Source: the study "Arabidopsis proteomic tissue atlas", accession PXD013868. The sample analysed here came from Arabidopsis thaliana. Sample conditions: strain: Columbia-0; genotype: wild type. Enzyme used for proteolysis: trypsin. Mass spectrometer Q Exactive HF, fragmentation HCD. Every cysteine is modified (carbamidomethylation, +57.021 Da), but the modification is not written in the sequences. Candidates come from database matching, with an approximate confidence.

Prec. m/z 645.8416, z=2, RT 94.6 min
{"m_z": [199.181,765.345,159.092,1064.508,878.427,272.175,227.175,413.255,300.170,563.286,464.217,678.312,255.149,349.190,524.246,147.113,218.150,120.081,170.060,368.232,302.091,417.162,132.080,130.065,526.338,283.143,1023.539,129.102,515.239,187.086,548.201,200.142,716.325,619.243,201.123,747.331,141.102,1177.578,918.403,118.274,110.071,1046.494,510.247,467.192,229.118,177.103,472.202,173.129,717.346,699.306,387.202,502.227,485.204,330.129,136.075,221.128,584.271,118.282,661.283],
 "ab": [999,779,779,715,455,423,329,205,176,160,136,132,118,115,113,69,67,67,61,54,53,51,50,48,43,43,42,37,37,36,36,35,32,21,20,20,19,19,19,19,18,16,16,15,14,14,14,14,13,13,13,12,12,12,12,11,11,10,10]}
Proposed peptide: LIWLSDVDMAK
Match probability: 0.99
Modified residues: none; Precursor mass error: -0.2 ppm; Explained intensity: 86%; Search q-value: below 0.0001; Observed mass: 1289.669 Da; Residues the ladder does not order: none
Explained peaks: 147.113 is y1+, 218.150 is y2+, 349.190 is y3+, 464.217 is y4+, 563.286 is y5+, 678.312 is y6+, 765.345 is y7+, 878.427 is y8+, 1064.508 is y9+, 227.175 is b2+, 413.255 is b3+, 526.338 is b4+, 129.102 is y1-H2O+, 201.123 is y2-NH3+, 661.283 is y6-NH3+, 747.331 is y7-H2O+, 1046.494 is y9-H2O+, 524.246 is y9-NH3++, 199.181 is a2+, 272.175 is int IW-CO, 300.170 is int IW, 330.129 is int DVD, 387.202 is int WLS, 417.162 is int SDVD, 502.227 is int WLSD, 159.092 is immonium W